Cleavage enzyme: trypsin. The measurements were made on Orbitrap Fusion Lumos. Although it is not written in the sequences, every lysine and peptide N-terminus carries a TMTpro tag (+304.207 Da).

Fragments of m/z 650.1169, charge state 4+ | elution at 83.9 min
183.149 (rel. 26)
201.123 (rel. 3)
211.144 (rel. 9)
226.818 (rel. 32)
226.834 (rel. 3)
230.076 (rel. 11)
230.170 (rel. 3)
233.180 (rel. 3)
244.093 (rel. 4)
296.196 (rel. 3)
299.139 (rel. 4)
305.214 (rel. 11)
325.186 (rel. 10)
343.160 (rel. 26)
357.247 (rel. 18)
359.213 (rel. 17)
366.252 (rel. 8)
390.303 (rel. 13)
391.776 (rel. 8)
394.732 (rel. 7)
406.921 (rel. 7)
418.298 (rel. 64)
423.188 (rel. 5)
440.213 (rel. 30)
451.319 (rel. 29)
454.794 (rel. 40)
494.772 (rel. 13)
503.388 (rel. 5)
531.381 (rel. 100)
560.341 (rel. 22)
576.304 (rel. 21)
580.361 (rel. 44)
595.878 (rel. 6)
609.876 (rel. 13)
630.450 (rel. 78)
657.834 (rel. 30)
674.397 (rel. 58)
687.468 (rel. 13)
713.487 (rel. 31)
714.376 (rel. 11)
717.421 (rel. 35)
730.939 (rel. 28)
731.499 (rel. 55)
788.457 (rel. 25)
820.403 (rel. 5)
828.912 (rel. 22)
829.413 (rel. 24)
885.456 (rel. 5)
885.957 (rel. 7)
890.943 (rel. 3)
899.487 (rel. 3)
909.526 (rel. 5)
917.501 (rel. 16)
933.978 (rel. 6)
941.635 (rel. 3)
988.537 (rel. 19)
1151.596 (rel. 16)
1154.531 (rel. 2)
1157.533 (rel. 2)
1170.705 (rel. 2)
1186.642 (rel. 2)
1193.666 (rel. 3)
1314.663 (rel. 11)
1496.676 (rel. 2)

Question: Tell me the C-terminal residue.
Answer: Lysine [K].

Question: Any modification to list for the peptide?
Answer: Negative.

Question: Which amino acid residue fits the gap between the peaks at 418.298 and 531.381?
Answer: With a residue mass of 113.084, leucine or isoleucine (L/I) matches the gap of 113.083.

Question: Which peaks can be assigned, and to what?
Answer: {"y1": 451.32, "y2": 580.36, "y3": 717.42, "y3++": 359.21, "y4": 788.46, "y4++": 394.73, "y5": 917.50, "y6": 988.54, "y6++": 494.77, "y7": 1151.60, "y7++": 576.30, "y8": 1314.66, "y8++": 657.83, "y9++": 714.38, "y11++": 828.91, "y12++": 885.46, "y13++": 933.98, "b1": 418.30, "b2": 531.38, "b3": 630.45, "b4": 731.50, "b6": 941.64, "b8": 1170.71, "y5-H2O": 899.49, "y11-NH3++": 820.40, "b4-H2O": 713.49, "a1": 390.30, "a2": 503.39, "int. PI-CO": 183.15, "int. VT": 201.12, "int. PI": 211.14, "int. ND": 230.08, "int. PIN": 325.19, "int. IND": 343.16, "int. PIND": 440.21, "whole tag": 305.21, "y11++ M+1": 829.41, "y12++ M+1": 885.96}

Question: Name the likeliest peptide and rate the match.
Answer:
1. IIVTPINDIYYAEAHEK: 99%

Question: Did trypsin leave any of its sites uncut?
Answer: No missed cleavages.

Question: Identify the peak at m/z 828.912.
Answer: The peak at m/z 828.912 is the ion y11++, which here means the last 11 residues (NDIYYAEAHEK), charge 2+.